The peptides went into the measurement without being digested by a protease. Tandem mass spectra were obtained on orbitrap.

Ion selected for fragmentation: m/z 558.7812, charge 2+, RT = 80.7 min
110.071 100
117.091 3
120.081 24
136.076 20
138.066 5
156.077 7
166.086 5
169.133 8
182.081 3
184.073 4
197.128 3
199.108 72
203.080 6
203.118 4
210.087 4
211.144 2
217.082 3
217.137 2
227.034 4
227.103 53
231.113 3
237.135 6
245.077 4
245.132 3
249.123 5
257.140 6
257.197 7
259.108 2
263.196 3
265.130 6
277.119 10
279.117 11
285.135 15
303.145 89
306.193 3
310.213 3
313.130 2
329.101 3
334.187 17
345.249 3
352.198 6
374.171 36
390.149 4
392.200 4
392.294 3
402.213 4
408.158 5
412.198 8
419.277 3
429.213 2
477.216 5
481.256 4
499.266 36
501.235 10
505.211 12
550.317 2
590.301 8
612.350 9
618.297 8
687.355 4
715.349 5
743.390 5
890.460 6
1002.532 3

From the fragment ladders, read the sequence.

The precursor's neutral mass is 1115.548 Da, given m/z 558.7812 and charge 2+.

y series, read from the C-terminus, starting from water plus a proton (19.018):
y1 166.086: +147.068 = F
y2 303.145: +137.059 = H
y3 402.213: +99.068 = V
y4 499.266: +97.053 = P
y5 612.350: +113.084 = L/I
y6 743.390: +131.040 = M
y7 890.460: +147.070 = F
Whole peptide (MH+) minus the last y ion: 226.10 = a gap consistent with E + P

Start at 1.007 (a proton) and follow the b series from the N-terminus:
b2 227.103: +226.096 = a gap consistent with E + P
b3 374.171: +147.068 = F
b4 505.211: +131.040 = M
b5 618.297: +113.086 = L/I
b6 715.349: +97.052 = P
Step from the final b ion to the whole peptide (MH+ - H2O): 383.20 = residues left unassigned

So far the sequence reads (226.096 Da)FMLPVHF, with masses in place of the unread parts. L is written for L/I.

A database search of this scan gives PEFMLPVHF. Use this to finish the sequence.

- PE: calculated 226.095, observed 226.096
Whole peptide: calculated 1115.547 Da, measured 1115.548.

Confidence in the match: 0.99
Fragment assignments: 166.086 = y(1), 303.145 = y(2), 402.213 = y(3), 499.266 = y(4), 612.350 = y(5), 743.390 = y(6), 890.460 = y(7), 227.103 = b(2), 374.171 = b(3), 505.211 = b(4), 618.297 = b(5), 715.349 = b(6), 285.135 = y(2)-H2O, 481.256 = y(4)-H2O, 199.108 = a(2), 477.216 = a(4), 590.301 = a(5), 687.355 = a(6), 169.133 = int. PV-CO, 197.128 = int. PV, 211.144 = int. LP, 217.137 = int. ML-CO, 237.135 = int. VH, 245.132 = int. ML, 249.123 = int. EF-CO, 259.108 = int. EF-H2O, 277.119 = int. EF, 279.117 = int. FM, 310.213 = int. LPV, 334.187 = int. PVH, 390.149 = int. EFM-H2O, 392.200 = int. FML, 408.158 = int. EFM, 110.071 = immonium H, 120.081 = immonium F